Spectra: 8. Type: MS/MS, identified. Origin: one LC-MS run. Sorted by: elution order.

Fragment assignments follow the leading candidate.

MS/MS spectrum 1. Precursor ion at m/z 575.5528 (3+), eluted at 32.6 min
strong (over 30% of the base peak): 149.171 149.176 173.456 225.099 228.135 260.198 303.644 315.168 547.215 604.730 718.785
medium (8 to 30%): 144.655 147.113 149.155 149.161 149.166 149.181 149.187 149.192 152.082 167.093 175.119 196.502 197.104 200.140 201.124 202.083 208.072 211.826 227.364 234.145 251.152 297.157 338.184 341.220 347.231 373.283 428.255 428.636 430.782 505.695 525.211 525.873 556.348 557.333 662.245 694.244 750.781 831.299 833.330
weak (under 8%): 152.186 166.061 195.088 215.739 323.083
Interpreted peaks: 175.119 -> y_1 | 303.644 -> y_4^2+ | 505.695 -> y_7^2+ | 694.244 -> y_10^2+ | 750.781 -> y_11^2+ | 225.099 -> b_2 | 338.184 -> b_3 | 833.330 -> y_6-NH3 | 662.245 -> y_10-CH4SO^2+ | 718.785 -> y_11-CH4SO^2+ | 197.104 -> a_2
Ranking:
1. SHLDDM[+15.9949]C[+57.0215]EDC[+57.0215]RDR (0.90)
Molecular formula: C63H101N23O28S3
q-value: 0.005
Source protein: Histidine--tRNA ligase (hisS, Q8RGJ5)
Precursor neutral mass: 1723.637 Da

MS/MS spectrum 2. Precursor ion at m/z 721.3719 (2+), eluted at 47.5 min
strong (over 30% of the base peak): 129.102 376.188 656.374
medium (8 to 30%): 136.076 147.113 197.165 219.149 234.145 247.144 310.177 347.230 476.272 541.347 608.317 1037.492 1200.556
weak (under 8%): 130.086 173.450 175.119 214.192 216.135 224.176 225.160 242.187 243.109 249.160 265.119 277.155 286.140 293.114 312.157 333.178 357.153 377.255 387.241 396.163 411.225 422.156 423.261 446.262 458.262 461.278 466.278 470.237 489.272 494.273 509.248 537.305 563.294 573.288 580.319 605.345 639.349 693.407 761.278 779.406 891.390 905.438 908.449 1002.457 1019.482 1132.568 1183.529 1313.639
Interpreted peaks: 147.113 -> y_1 | 310.177 -> y_2 | 423.261 -> y_3 | 537.305 -> y_4 | 779.406 -> y_6 | 908.449 -> y_7 | 1037.492 -> y_8 | 1200.556 -> y_9 | 1313.639 -> y_10 | 242.187 -> b_2 | 905.438 -> b_7 | 1019.482 -> b_8 | 1132.568 -> b_9 | 129.102 -> y_1-H2O | 130.086 -> y_1-NH3 | 1183.529 -> y_9-NH3 | 224.176 -> b_2-H2O | 225.160 -> b_2-NH3 | 387.241 -> b_3-H2O | 1002.457 -> b_8-NH3 | 214.192 -> a_2 | 377.255 -> a_3 | 357.153 -> int NQN | 422.156 -> int YEE | 470.237 -> int NQNL | 136.076 -> imm. Y
Ranking:
1. KIYEENQNLYK (0.99)
Molecular formula: C65H100N16O21
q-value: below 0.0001
Source protein: peptidylprolyl isomerase (HMPREF0397_1431, D5RDZ6)
Precursor neutral mass: 1440.729 Da

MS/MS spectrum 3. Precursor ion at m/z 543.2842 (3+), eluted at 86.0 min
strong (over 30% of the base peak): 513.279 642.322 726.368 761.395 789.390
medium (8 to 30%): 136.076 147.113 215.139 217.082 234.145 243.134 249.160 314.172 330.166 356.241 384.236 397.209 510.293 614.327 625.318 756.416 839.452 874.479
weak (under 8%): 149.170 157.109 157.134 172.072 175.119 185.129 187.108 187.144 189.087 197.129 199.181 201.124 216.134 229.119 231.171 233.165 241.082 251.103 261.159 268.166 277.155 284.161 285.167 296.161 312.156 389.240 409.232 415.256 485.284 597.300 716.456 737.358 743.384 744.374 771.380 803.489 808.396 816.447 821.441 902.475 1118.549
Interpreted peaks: 147.113 -> y_1 | 234.145 -> y_2 | 397.209 -> y_3 | 510.293 -> y_4 | 625.318 -> y_5 | 726.368 -> y_6 | 839.452 -> y_7 | 285.167 -> b_2 | 384.236 -> b_3 | 513.279 -> b_4 | 642.322 -> b_5 | 789.390 -> b_6 | 902.475 -> b_7 | 1118.549 -> b_9 | 216.134 -> y_2-H2O | 821.441 -> y_7-H2O | 771.380 -> b_6-H2O | 356.241 -> a_3 | 485.284 -> a_4 | 614.327 -> a_5 | 761.395 -> a_6 | 874.479 -> a_7 | 187.144 -> int LT-CO | 189.087 -> int TD-CO | 197.129 -> int LT-H2O | 201.124 -> int VE-CO | 215.139 -> int LT | 217.082 -> int TD | 229.119 -> int VE | 233.165 -> int FL-CO | 249.160 -> int IY-CO | 251.103 -> int YS | 261.159 -> int FL | 277.155 -> int IY | 312.156 -> int LTD-H2O | 330.166 -> int LTD | 136.076 -> imm. Y
Ranking:
1. RQVEEFLTDIYSK (0.99)
Molecular formula: C73H114N18O24
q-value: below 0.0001
Source protein: Putative glycolate oxidase, subunit GlcD (glcD, D5REL4)
Precursor neutral mass: 1626.831 Da

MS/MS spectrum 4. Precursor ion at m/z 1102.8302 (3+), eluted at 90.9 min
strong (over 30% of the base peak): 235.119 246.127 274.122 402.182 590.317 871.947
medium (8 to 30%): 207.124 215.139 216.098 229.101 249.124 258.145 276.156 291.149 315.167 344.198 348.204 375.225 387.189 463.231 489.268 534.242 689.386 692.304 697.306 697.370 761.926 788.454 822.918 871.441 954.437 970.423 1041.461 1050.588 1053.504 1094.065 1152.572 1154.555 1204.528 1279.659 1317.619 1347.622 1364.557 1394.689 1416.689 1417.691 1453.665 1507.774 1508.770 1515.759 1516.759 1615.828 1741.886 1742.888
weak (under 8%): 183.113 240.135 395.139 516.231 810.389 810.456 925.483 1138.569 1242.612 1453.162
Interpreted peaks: 276.156 -> y_2 | 534.242 -> y_4 | 697.306 -> y_5 | 810.389 -> y_6 | 970.423 -> y_7 | 1041.461 -> y_8 | 1204.528 -> y_9 | 1364.557 -> y_10 | 1453.162 -> y_24^2+ | 274.122 -> b_2 | 402.182 -> b_3 | 1138.569 -> b_10 | 258.145 -> y_2-H2O | 387.189 -> y_3-H2O | 516.231 -> y_4-H2O | 246.127 -> a_2 | 395.139 -> int C[+57.0215]YA | 1453.665 -> y_24^2+ isotope
Ranking:
1. C[+57.0215]LQPDTRPGIKFDDEGIC[+57.0215]YAC[+57.0215]LYEEEK (0.90)
Molecular formula: C142H216N36O49S3
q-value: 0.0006
Source protein: N-acetyl sugar amidotransferase (HMPREF0397_1941, D5RFF6)
Precursor neutral mass: 3305.469 Da
Probably co-isolated: LTFTPHIDGGDYVVVTNVEK, 2+, precursor 1102.57. Ions: 215.139 -> b_2 | 375.225 -> y_3 | 489.268 -> y_4 | 590.317 -> y_5 | 689.386 -> y_6 | 697.370 -> b_6 | 788.454 -> y_7 | 810.456 -> b_7 | 925.483 -> b_8 | 1050.588 -> y_9 | 1154.555 -> b_11 | 1279.659 -> y_12 | 1317.619 -> b_12 | 1394.689 -> y_13 | 1416.689 -> b_13 | 1507.774 -> y_14 | 1515.759 -> b_14 | 1741.886 -> y_16

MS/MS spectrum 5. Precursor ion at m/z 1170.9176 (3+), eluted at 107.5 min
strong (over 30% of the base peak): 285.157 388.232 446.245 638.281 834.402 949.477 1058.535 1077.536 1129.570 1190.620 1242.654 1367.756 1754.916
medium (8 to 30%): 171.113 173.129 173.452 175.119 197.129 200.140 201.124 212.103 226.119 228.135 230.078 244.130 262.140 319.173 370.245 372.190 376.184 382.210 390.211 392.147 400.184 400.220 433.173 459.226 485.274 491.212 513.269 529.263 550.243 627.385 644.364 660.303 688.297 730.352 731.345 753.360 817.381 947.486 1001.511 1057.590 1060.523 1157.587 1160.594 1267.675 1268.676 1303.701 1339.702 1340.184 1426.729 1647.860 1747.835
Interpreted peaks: 262.140 -> y_2 | 376.184 -> y_3 | 491.212 -> y_4 | 638.281 -> y_5 | 834.402 -> y_7 | 947.486 -> y_8 | 1160.594 -> y_10 | 1340.184 -> y_23^2+ | 400.220 -> b_4 | 529.263 -> b_5 | 660.303 -> b_6 | 731.345 -> b_7 | 244.130 -> y_2-H2O | 817.381 -> y_7-NH3 | 382.210 -> b_4-H2O | 372.190 -> int ATQA | 433.173 -> int EMAT | 459.226 -> int PVFD | 688.297 -> int PVFDND
Ranking:
1. VDKGEMATQALSIMEDRPHQINVLPVFDNDK (0.90)
Molecular formula: C151H244N42O50S2
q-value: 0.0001
Source protein: Sugar isomerase, KpsF/GutQ family (kdsD, D5REE4)
Precursor neutral mass: 3509.731 Da

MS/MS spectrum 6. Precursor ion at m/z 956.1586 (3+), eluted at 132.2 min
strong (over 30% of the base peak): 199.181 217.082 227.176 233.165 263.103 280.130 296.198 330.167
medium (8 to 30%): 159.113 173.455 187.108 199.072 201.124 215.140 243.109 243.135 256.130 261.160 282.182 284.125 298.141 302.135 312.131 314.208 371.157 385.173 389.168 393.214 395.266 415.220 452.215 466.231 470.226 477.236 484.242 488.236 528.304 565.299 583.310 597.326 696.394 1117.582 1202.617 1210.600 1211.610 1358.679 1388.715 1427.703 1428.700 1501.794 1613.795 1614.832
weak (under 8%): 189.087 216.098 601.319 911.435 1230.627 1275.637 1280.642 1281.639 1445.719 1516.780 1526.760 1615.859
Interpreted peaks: 280.130 -> y_2 | 393.214 -> y_3 | 227.176 -> b_2 | 314.208 -> b_3 | 528.304 -> b_5 | 1117.582 -> b_11 | 1501.794 -> b_14 | 263.103 -> y_2-NH3 | 296.198 -> b_3-H2O | 395.266 -> b_4-H2O | 597.326 -> b_6-H2O | 696.394 -> b_7-H2O | 199.181 -> a_2 | 159.113 -> int SV-CO | 187.108 -> int SV | 189.087 -> int SE-CO | 199.072 -> int SE-H2O | 201.124 -> int LS | 215.140 -> int IT | 216.098 -> int TN | 217.082 -> int SE | 233.165 -> int LF-CO | 243.109 -> int NQ | 243.135 -> int EL | 261.160 -> int LF | 284.125 -> int SVD-H2O | 302.135 -> int SVD | 330.167 -> int SEL | 389.168 -> int SVDS | 415.220 -> int LSVD | 477.236 -> int SELF
Ranking:
1. ILSVDSVFANAIDRITNNQSVSELFN (0.90)
Molecular formula: C125H200N34O43
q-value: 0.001
Source protein: Ribose-phosphate pyrophosphokinase (prs, Q8RHM2)
Precursor neutral mass: 2865.454 Da

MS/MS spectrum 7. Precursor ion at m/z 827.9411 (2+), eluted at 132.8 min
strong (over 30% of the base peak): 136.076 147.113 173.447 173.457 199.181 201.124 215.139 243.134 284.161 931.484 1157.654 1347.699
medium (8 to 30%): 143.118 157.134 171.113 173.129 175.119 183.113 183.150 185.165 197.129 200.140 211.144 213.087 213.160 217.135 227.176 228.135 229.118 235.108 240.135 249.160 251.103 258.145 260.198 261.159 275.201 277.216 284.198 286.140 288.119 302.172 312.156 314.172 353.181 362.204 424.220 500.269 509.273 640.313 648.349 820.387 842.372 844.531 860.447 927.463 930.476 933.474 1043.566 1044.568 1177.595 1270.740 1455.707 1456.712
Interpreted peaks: 147.113 -> y_1 | 362.204 -> y_3 | 509.273 -> y_4 | 640.313 -> y_5 | 927.463 -> y_8 | 302.172 -> b_3 | 284.161 -> b_3-H2O
Ranking:
1. TSILEAISTVMFNTK (0.85)
2. TISLEAISTVMFNTK (0.05)
The order of two neighbouring residues is in doubt.
Molecular formula: C73H123N17O24S
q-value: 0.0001
Source protein: RecF/RecN/SMC N-terminal domain protein (HMPREF0397_2082, D5RFU7)
Precursor neutral mass: 1653.868 Da

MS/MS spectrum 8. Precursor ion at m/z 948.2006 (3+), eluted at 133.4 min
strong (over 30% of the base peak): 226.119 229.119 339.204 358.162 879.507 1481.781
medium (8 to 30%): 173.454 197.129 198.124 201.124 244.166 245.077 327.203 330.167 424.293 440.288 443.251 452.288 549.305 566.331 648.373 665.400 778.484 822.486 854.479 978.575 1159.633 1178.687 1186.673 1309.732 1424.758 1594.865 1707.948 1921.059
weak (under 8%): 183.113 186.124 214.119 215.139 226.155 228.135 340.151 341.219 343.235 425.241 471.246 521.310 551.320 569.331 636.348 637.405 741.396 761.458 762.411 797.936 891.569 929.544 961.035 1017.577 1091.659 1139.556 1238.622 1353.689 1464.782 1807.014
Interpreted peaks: 244.166 -> y_2 | 343.235 -> y_3 | 569.331 -> y_5 | 822.486 -> y_7 | 879.507 -> y_8 | 978.575 -> y_9 | 1091.659 -> y_10 | 1178.687 -> y_11 | 1309.732 -> y_12 | 1424.758 -> y_13 | 1481.781 -> y_14 | 741.396 -> y_14^2+ | 1594.865 -> y_15 | 797.936 -> y_15^2+ | 1707.948 -> y_16 | 854.479 -> y_16^2+ | 1807.014 -> y_17 | 1921.059 -> y_18 | 961.035 -> y_18^2+ | 1017.577 -> y_19^2+ | 1186.673 -> y_22^2+ | 229.119 -> b_2 | 358.162 -> b_3 | 471.246 -> b_4 | 226.155 -> y_2-H2O | 551.320 -> y_5-H2O | 340.151 -> b_3-H2O | 201.124 -> a_2 | 330.167 -> a_3 | 443.251 -> a_4 | 186.124 -> int NV-CO | 197.129 -> int VP | 198.124 -> int PQ-CO | 214.119 -> int NV | 226.119 -> int PQ | 228.135 -> int IN | 245.077 -> int DE | 327.203 -> int INV | 339.204 -> int IPQ | 341.219 -> int LIN | 440.288 -> int LINV | 452.288 -> int IPQL | 566.331 -> int PQLIN | 665.400 -> int PQLINV
Ranking:
1. LDEIPQLINVLIGDMSLVGPRPEVPK (0.99)
Molecular formula: C128H216N32O38S
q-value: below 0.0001
Source protein: Bacterial sugar transferase (wcfS, D5RFH4)
Precursor neutral mass: 2841.580 Da

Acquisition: The biological source of the sample is Fusobacterium nucleatum subsp. nucleatum ATCC 23726. The sample: strain: ATCC 23726; material: cells; genome: NZ_CP028109.1. The digesting enzyme was trypsin. Measured on Orbitrap Fusion (HCD).